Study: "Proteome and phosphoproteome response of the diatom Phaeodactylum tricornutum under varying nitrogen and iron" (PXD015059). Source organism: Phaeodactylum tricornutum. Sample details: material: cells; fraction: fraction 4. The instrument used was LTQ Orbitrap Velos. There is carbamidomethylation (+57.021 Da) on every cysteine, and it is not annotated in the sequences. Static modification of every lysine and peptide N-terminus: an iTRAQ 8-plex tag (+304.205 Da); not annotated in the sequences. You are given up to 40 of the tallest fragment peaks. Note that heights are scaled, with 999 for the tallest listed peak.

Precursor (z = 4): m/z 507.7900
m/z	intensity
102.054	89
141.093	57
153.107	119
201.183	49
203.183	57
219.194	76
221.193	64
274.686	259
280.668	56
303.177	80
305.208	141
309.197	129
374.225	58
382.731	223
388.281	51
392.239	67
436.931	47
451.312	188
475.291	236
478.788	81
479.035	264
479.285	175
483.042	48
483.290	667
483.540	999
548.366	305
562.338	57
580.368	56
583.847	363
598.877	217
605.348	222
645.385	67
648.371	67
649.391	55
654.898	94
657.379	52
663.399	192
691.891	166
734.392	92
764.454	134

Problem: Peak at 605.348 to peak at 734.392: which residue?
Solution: The spacing comes out at 129.044. That corresponds to glutamate (E), residue mass 129.043.

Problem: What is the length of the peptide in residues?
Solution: 9 residues long.

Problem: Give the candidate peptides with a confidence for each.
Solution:
#1 SNVEKFS(ph)PK (99%)

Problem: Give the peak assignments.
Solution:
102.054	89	imm E
141.093	57	?
153.107	119	?
201.183	49	?
203.183	57	?
219.194	76	?
221.193	64	?
274.686	259	y2(2+)
280.668	56	?
303.177	80	?
305.208	141	cleaved tag
309.197	129	y3-98(2+)
374.225	58	?
382.731	223	y4-98(2+)
388.281	51	?
392.239	67	b1
436.931	47	?
451.312	188	y1
475.291	236	?
478.788	81	?
479.035	264	?
479.285	175	?
483.042	48	?
483.290	667	parent-98(4+)
483.540	999	parent-98(4+) 13C
548.366	305	y2
562.338	57	int. EK
580.368	56	int. KF
583.847	363	b5(2+)
598.877	217	y5-98(2+)
605.348	222	b3
645.385	67	?
648.371	67	b6-18(2+)
649.391	55	?
654.898	94	?
657.379	52	b6(2+)
663.399	192	y6-98(2+)
691.891	166	b7-98(2+)
734.392	92	b4
764.454	134	y4-98

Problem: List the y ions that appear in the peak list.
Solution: y1 and y2.

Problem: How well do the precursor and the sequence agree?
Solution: The m/z should be 507.7878 in theory, so the error is +4.3 ppm.

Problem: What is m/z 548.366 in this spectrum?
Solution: What appears at m/z 548.366 is y2, namely the last 2 residues (PK), charge 1+.